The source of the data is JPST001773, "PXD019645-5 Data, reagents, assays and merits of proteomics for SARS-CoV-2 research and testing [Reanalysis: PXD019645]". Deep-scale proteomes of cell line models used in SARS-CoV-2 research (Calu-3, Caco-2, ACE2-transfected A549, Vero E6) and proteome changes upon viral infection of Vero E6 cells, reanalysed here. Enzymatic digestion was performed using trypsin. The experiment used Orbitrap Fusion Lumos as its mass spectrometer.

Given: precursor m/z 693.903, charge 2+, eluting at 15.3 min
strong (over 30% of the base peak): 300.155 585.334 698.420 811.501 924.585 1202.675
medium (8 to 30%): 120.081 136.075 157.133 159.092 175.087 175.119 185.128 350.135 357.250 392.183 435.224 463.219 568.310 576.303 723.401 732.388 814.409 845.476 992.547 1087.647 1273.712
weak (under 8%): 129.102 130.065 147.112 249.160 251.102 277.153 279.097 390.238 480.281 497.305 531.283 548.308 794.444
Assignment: IADYLLLPLAER
Certainty: 99%
Mods: none; Formula: C65H107N15O18; Calculated mass: 1385.7919 Da; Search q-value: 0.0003; Neutral mass: 1385.791 Da
Fragment assignments:
811.501,y_7
585.334,y_5
698.420,y_6
924.585,y_8
300.155,b_3
1202.675,y_10
463.219,b_4
1087.647,y_9
350.135,internal ADY
435.224,a_4
576.303,b_5
392.183,internal DYL
136.075,imm(Y)
1273.712,y_11
157.133,a_2
175.119,y_1
185.128,b_2
568.310,y_5-NH3
279.097,internal DY
277.153,internal YL
251.102,internal DY-CO
548.308,a_5
249.160,internal YL-CO
390.238,internal YLL